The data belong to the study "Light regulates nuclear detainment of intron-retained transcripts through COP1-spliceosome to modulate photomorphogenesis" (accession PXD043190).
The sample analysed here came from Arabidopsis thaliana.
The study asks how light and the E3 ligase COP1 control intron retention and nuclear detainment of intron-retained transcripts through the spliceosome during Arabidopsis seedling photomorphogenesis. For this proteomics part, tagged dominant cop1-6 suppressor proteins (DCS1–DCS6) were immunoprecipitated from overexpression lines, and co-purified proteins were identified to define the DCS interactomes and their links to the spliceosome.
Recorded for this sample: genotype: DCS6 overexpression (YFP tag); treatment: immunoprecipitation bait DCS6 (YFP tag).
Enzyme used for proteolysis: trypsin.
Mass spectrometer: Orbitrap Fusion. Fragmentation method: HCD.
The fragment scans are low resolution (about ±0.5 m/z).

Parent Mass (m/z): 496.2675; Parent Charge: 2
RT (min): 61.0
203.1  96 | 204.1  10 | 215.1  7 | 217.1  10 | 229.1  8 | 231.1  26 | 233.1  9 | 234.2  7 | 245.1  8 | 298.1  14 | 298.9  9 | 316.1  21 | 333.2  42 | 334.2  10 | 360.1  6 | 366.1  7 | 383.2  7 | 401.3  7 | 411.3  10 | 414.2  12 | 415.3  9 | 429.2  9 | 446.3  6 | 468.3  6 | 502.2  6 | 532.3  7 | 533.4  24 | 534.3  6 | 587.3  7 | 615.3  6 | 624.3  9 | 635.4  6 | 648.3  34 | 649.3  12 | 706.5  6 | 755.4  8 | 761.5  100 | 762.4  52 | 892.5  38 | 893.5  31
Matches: {"VMIDSLWK": "99%"}
Formula: C46H74N10O12S
Calculated monoisotopic mass: 990.5208 Da
Mass error: -0.4 ppm
Share of listed intensity explained: 66%
Bonds covered: 6 of 7
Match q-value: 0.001
Neutral mass: 990.520 Da
Marked peaks:
m/z 333.2: y2
m/z 446.3: y3
m/z 533.4: y4
m/z 648.3: y5
m/z 761.5: y6
m/z 892.5: y7
m/z 231.1: b2
m/z 429.2: y3-NH3
m/z 203.1: a2
m/z 316.1: a3 or y2-NH3
m/z 534.3: y4 isotope
m/z 649.3: y5 isotope
m/z 762.4: y6 isotope